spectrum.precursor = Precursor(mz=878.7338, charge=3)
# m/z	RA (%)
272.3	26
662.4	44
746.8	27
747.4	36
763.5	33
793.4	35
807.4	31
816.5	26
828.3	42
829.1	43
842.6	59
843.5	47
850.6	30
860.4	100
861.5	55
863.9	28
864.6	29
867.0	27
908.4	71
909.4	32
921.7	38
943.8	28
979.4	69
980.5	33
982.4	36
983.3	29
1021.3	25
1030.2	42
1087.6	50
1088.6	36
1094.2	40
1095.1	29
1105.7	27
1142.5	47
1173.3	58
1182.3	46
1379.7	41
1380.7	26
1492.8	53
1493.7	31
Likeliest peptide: AFDELGNINIYEIYADMC[+57.0215]TEPR (99%)
Modified residues: carbamidomethylation on C18 | Intensity explained: 66% | Backbone bonds with an ion: 10 of 21 | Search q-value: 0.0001 | Order not fixed by the main ion series: A1-L5, G6-I8, N9-I10, Y11-E12, C18-E20, P21-R22
Peak identities: 272.3 -> y2, 662.4 -> y5, 746.8 -> b13^2, 793.4 -> y6, 828.3 -> b14^2, 860.4 -> b8, 861.5 -> b8 iso1, 863.9 -> b15^2, 908.4 -> y7, 909.4 -> y7 iso1, 921.7 -> b16^2, 979.4 -> y8, 980.5 -> y8 iso1, 1021.3 -> y17-18^2, 1030.2 -> y17^2, 1087.6 -> b10, 1088.6 -> b10 iso1, 1142.5 -> y9, 1173.3 -> b20-18^2, 1182.3 -> b20^2, 1379.7 -> b12, 1380.7 -> b12 iso1, 1492.8 -> b13, 1493.7 -> b13 iso1

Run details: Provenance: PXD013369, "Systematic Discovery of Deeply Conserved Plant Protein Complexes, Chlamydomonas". The sample originates from Chlamydomonas reinhardtii. Conditions of this sample: run type: fraction series; material: whole cells; fraction: 50. The peptides come from proteins digested with trypsin. Note that fragmentation was by CID. Expect fragment mass errors of up to 0.5 m/z.